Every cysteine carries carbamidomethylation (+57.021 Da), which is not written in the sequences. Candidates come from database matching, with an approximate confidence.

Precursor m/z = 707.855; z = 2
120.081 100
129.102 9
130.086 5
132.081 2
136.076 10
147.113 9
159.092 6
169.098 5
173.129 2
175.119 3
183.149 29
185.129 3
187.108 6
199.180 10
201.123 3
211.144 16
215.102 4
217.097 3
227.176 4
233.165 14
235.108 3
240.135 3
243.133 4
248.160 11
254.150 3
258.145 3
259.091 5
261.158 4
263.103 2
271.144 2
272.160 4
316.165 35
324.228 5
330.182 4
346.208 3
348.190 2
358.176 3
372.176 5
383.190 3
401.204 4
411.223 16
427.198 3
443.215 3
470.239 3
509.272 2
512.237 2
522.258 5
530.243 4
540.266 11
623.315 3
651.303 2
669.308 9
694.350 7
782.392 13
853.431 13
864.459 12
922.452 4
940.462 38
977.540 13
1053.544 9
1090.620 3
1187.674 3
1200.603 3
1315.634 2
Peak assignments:
147.113: y1 +K
248.160: y2 +T
411.223: y3 +Y
540.266: y4 +E
669.308: y5 +E
782.392: y6 +L
853.431: y7 +A
940.462: y8 +S
1053.544: y9 +L
1200.603: y10 +F
1315.634: y11 +S(fo)
215.102: b2 +VS(fo)
129.102: y1-H2O
130.086: y1-NH3
522.258: y4-H2O
651.303: y5-H2O
383.190: y6-NH3^2+
922.452: y8-H2O
187.108: a2
173.129: internal-LS-CO
185.129: internal-AL
201.123: internal-LS
233.165: internal-FL-CO
235.108: internal-S(fo)F-CO
243.133: internal-LE
254.150: internal-LSA-H2O
259.091: internal-EE
261.158: internal-FL
263.103: internal-S(fo)F
272.160: internal-LSA
330.182: internal-FLS-H2O
348.190: internal-FLS
372.176: internal-LEE
401.204: internal-SALE
443.215: internal-ALEE
120.081: imm. F
136.076: imm. Y
Best hit: VS(fo)FLSALEEYTK, 55%; alternatively (fo)-VSFLSALEEYTK, 30%
The site of the modification is ambiguous.
Protein: Apolipoprotein A-I (APOA1, P02647)
Position in protein: 251-262
Measured neutral mass: 1413.695 Da

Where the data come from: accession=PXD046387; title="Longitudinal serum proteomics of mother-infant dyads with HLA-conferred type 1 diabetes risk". The analysed material came from Homo sapiens. Sample details: material: serum; clinical group: HLA-conferred type 1 diabetes risk; time: time of delivery. For digestion, trypsin was used. Acquisition details: instrument Q Exactive HF, fragmentation HCD.